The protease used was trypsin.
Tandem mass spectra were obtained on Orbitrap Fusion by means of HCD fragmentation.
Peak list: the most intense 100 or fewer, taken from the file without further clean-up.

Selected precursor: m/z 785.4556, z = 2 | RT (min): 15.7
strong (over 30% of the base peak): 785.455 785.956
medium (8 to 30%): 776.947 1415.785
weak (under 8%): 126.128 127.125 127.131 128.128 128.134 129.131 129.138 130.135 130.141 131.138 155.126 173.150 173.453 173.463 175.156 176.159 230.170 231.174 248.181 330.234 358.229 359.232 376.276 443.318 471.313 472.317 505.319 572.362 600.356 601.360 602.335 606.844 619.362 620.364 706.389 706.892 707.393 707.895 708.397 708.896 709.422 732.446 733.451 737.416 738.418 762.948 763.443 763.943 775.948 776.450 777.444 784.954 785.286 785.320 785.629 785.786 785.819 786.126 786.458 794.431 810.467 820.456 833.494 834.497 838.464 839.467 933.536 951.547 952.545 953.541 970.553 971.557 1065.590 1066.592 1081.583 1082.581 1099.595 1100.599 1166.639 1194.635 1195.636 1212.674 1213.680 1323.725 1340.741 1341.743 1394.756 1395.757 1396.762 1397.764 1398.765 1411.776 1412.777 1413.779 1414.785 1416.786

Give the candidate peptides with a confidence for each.
[+229.1629]-QIEHTLNEK[+229.1629] (99%)

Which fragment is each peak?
{"126.128": "tag reporter", "127.125": "tag reporter", "127.131": "tag reporter", "128.128": "tag reporter", "128.134": "tag reporter", "129.131": "tag reporter", "129.138": "tag reporter", "130.135": "tag reporter", "130.141": "tag reporter", "131.138": "tag reporter", "230.170": "whole tag", "231.174": "whole tag isotope", "330.234": "a1", "358.229": "b1", "359.232": "b1 isotope", "376.276": "y1", "443.318": "a2", "471.313": "b2", "472.317": "b2 isotope", "505.319": "y2", "572.362": "a3", "600.356": "b3", "601.360": "b3 isotope", "602.335": "y3-NH3", "606.844": "y8(2+)", "619.362": "y3", "620.364": "y3 isotope", "709.422": "a4", "732.446": "y4", "733.451": "y4 isotope", "737.416": "b4", "738.418": "b4 isotope", "776.450": "precursor-H2O(2+)", "776.947": "precursor-NH3(2+)", "777.444": "precursor-NH3(2+) isotope", "785.455": "precursor(2+)", "810.467": "a5", "820.456": "b5-H2O", "833.494": "y5", "834.497": "y5 isotope", "838.464": "b5", "839.467": "b5 isotope", "933.536": "b6-H2O", "951.547": "b6", "952.545": "b6 isotope", "953.541": "b6 2nd isotope", "970.553": "y6", "971.557": "y6 isotope", "1065.590": "b7", "1066.592": "b7 isotope", "1081.583": "y7-H2O", "1082.581": "y7-H2O isotope", "1099.595": "y7", "1100.599": "y7 isotope", "1166.639": "a8", "1194.635": "b8", "1195.636": "b8 isotope", "1212.674": "y8", "1213.680": "y8 isotope"}

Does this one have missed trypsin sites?
No missed cleavages.